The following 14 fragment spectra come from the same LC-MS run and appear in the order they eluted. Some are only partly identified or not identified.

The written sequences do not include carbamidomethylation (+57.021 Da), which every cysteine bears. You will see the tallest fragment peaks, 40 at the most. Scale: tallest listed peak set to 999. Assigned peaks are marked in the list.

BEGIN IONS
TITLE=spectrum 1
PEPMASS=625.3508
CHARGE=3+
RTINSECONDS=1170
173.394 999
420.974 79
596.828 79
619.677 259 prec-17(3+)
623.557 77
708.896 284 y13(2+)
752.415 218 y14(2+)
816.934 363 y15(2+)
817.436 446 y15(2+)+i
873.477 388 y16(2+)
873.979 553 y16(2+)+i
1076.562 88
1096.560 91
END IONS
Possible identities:
1) KLESPAQPLRQVGAHSR (highly likely, 90%)

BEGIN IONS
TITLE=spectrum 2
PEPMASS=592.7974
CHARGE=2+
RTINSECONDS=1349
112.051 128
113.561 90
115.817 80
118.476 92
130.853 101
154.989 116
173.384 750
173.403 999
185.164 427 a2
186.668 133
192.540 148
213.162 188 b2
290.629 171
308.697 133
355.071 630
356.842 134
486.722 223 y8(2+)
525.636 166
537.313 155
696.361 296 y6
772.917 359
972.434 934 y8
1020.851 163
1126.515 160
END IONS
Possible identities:
1) VLEM(ox)SVEYAK (about even, 60%)
2) other (about even, 40%)

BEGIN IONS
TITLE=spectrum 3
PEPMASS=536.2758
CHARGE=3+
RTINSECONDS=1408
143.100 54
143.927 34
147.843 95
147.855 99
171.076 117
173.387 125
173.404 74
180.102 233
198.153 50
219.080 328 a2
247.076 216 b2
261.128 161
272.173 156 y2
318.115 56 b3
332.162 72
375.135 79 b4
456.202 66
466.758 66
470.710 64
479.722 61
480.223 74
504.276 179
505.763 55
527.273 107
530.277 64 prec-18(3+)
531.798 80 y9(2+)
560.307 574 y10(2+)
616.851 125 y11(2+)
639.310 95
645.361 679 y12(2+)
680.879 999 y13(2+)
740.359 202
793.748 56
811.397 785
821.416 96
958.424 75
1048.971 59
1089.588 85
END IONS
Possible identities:
1) DMAGLGLARPHSEPR (highly likely, 90%)

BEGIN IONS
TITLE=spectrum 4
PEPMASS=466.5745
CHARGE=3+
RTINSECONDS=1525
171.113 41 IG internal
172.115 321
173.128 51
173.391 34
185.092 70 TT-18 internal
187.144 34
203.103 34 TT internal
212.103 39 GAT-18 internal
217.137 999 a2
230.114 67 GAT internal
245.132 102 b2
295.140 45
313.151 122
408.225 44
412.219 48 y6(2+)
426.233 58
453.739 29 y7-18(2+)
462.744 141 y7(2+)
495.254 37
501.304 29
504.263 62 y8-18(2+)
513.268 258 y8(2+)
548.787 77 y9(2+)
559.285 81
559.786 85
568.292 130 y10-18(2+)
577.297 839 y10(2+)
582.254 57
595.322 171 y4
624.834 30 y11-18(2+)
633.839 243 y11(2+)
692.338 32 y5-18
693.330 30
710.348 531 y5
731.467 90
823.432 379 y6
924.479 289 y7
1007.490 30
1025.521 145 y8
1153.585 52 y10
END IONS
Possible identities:
1) MIGATTLDEYRK (almost certain, 99%)

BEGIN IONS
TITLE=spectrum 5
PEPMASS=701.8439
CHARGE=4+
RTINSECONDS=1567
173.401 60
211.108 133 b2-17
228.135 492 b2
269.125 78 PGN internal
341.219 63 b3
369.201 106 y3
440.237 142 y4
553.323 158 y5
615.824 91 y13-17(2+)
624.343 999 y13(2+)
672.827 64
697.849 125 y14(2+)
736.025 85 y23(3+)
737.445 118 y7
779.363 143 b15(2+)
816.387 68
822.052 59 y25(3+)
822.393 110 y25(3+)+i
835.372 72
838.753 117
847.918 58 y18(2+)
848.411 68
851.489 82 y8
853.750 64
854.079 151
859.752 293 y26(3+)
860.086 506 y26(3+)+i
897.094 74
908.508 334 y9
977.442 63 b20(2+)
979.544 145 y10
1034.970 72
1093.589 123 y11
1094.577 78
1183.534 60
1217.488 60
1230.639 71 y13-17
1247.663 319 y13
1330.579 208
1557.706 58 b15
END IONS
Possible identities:
1) VQLEEGPGHYAGTAM(ox)PGNAGNIALAGHR (almost certain, 99%)

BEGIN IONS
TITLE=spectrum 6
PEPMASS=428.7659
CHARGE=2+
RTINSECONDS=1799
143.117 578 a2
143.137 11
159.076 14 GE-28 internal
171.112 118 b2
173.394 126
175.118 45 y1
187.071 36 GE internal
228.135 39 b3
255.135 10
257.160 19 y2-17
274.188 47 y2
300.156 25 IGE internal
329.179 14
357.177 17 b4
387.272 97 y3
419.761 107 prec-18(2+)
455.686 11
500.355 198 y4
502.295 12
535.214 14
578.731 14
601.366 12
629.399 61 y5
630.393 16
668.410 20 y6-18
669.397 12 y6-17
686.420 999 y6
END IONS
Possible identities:
1) GIGELIVR (almost certain, 99%)

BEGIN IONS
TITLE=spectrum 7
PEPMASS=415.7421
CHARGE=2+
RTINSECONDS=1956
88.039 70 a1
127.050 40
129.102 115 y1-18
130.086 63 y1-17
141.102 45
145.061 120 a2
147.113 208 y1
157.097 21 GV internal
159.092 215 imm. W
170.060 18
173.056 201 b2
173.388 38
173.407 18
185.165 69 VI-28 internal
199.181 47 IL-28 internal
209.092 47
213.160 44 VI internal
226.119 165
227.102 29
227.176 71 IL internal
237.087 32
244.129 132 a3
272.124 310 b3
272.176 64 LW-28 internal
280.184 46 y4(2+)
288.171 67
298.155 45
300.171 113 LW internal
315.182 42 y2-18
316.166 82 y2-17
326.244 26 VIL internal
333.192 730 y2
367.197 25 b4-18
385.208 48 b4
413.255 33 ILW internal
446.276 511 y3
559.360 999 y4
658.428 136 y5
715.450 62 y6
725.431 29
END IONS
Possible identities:
1) DGVILWK (almost certain, 99%)

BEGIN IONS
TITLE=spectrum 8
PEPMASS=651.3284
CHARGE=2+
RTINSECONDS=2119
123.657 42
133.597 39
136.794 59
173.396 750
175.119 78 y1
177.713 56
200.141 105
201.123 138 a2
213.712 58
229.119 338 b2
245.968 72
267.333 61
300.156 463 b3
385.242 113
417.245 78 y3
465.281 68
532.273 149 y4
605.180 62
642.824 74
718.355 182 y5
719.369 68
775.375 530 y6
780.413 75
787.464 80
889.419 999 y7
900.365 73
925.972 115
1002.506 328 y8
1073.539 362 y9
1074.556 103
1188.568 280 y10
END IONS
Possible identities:
1) IDALNGWDLER (almost certain, 99%)

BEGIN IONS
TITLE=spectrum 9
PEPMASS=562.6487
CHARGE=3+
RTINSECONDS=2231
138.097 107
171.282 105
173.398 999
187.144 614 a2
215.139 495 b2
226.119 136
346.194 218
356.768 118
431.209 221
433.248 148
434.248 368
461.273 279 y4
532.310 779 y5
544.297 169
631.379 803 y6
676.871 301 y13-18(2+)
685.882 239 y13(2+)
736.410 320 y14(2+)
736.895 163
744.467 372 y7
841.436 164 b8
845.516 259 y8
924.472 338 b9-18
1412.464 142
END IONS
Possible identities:
1) TLTPLDEATLVASVQK (highly likely, 90%)

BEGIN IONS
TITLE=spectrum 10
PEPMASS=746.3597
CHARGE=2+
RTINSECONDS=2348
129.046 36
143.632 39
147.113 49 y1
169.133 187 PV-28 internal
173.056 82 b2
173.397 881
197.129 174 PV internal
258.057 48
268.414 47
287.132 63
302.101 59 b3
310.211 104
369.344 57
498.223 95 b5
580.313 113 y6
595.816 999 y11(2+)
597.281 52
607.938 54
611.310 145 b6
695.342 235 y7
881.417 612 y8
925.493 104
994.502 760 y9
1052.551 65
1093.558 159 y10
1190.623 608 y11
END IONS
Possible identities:
1) DGEPVLWDFGSAAK (almost certain, 99%)

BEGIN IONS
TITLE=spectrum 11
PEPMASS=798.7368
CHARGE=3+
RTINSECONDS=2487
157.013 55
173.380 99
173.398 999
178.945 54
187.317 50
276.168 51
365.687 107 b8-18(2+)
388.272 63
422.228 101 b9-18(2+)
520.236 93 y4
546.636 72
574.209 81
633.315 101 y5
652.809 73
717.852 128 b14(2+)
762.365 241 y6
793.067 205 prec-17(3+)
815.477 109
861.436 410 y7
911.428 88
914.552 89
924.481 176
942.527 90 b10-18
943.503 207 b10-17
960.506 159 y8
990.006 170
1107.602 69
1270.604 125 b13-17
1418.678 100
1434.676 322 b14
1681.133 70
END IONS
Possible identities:
1) QGGGTPLHLVPDDFVVELTEDR (about even, 60%)
2) other (about even, 40%)

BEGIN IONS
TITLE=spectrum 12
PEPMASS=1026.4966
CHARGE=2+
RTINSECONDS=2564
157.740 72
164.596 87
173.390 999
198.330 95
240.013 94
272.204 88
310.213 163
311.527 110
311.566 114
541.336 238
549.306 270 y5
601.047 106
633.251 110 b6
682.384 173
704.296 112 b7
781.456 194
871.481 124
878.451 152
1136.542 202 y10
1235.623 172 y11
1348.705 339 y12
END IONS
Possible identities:
1) ADM(ox)DALALVEETDLPFASK (highly likely, 90%)

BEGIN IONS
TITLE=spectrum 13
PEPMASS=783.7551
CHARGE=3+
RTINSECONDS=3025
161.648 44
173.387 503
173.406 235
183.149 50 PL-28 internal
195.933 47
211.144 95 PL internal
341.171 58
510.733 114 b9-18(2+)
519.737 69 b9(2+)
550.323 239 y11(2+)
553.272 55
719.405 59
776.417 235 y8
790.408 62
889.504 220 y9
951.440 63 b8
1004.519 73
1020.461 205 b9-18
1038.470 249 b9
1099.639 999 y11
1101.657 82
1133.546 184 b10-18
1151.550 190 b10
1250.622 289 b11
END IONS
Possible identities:
1) ELHGFYFGSLVPLIGGLISSDK (highly likely, 90%)

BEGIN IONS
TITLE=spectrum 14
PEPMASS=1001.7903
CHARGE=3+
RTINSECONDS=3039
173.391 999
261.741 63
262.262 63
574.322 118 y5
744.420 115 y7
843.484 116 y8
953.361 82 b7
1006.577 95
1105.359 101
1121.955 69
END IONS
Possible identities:
1) DLMEDYWESNATADLDQYVAVVQEAK (about even, 60%)
2) other (about even, 40%)

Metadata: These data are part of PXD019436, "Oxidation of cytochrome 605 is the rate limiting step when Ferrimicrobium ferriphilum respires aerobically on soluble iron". The analysed material came from Ferrimicrobium acidiphilum DSM 19497. Recorded for this sample: run type: fraction series; strain: DSM 19497; material: cells; fraction: basic reverse phase fraction 09. Proteolytic enzyme: trypsin. Instrument: Orbitrap Fusion, HCD.